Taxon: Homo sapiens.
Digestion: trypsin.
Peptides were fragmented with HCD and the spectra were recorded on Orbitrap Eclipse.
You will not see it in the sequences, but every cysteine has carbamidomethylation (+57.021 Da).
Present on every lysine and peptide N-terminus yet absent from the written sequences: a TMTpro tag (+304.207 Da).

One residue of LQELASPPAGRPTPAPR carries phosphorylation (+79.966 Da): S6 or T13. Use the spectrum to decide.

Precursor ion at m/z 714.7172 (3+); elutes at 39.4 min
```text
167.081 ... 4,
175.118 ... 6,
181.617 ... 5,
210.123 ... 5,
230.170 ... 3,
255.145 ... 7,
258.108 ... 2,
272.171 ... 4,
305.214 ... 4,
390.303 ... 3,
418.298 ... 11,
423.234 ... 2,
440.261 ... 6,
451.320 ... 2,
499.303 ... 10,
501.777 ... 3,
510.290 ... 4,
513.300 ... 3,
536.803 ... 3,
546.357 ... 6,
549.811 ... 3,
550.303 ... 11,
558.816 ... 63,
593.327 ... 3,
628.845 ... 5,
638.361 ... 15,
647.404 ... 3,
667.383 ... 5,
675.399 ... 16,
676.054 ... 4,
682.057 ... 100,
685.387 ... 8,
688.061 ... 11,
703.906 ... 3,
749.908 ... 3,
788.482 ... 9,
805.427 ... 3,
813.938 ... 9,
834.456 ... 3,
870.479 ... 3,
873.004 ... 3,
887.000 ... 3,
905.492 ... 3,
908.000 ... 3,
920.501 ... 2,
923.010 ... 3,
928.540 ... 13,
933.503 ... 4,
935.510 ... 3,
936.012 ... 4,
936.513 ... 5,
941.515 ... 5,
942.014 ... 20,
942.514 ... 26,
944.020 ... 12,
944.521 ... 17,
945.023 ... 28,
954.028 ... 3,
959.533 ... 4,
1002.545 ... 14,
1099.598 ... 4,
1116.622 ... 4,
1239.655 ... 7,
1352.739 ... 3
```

The evidence from y10++ at 510.290, y11++ at 558.816 and y6+ at 638.361 fits S6 and not T13. S6 bears the modification, and the peptide is LQELAS(+79.97)PPAGRPTPAPR.

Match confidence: 99%
Annotation: 175.12 y1+ +R; 272.17 y2+ +P; 440.26 y4+ +PA; 638.36 y6+ +PT; 510.29 y10++; 1116.62 y11+ +P; 558.82 y11++; 418.30 b1+ +L; 546.36 b2+ +Q; 675.40 b3+ +E; 788.48 b4+ +L; 255.15 y2-NH3+; 423.23 y4-NH3+; 834.46 y8-NH3+; 905.49 y9-NH3+; 1002.55 y10-NH3+; 501.78 y10-NH3++; 1099.60 y11-NH3+; 549.81 y11-H2O++; 550.30 y11-NH3++; 593.33 y12-H3PO4++; 628.85 y13-H3PO4++; 685.39 y14-H3PO4++; 749.91 y15-H3PO4++; 813.94 y16-H3PO4++; 928.54 b6-H3PO4+; 703.91 b11-H3PO4++; 887.00 b15-H3PO4++; 390.30 a1+; 647.40 a3+; 682.06 p-H3PO4+++; 258.11 internal-QE; 305.21 whole tag